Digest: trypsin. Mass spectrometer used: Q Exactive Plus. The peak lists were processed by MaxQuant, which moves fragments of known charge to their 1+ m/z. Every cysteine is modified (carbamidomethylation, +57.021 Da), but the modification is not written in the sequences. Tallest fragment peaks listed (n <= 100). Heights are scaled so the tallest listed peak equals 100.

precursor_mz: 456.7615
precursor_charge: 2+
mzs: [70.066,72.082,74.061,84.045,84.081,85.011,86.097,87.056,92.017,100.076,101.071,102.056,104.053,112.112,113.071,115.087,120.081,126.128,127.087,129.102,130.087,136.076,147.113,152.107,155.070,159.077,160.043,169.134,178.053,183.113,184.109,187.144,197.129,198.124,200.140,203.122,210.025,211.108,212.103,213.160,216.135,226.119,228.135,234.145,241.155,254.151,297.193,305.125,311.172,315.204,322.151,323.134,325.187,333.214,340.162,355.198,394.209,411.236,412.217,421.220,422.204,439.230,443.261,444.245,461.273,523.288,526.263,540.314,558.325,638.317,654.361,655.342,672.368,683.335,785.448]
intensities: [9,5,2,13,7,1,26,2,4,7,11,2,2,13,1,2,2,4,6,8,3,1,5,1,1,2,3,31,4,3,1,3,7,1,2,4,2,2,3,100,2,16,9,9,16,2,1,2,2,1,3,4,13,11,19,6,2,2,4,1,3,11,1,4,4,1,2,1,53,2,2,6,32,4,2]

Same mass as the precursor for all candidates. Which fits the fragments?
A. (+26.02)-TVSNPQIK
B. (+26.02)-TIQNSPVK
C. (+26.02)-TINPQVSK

C, (+26.02)-TINPQVSK. For the b and y ions, the match counts are 2 for A, 4 for B and 9 for C.

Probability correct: 85%
Identified fragments: 213.160 [a2+]; 558.325 [y5+]; 672.368 [y6+]; 86.097 [Imm-L/I]; 340.162 [internal NPQ]; 241.155 [b2+]; 226.119 [internal PQ]; 84.045 [Imm-Q-NH3]; 325.187 [internal INP]; 439.230 [internal NPQV]; 333.214 [y3+]; 101.071 [Imm-Q]; 228.135 [internal IN]; 234.145 [y2+]; 70.066 [Imm-P]; 129.102 [y1-H2O+]; 84.081 [Imm-K-NH3]; 100.076 [a1+]; 655.342 [y6-NH3+]; 355.198 [b3+]; 147.113 [y1+]; 72.082 [Imm-V]; 444.245 [y4-NH3+]; 412.217 [internal PQVS]; 461.273 [y4+]; 212.103 [internal NP]; 130.087 [y1-NH3+]; 74.061 [Imm-T]; 654.361 [y6-H2O+]; 200.140 [internal IN-CO]; 785.448 [y7+]; 87.056 [Imm-N]; 216.135 [y2-H2O+]; 540.314 [y5-H2O+]; 198.124 [internal PQ-CO]; 443.261 [y4-H2O+]; 184.109 [internal NP-CO]; 315.204 [y3-H2O+]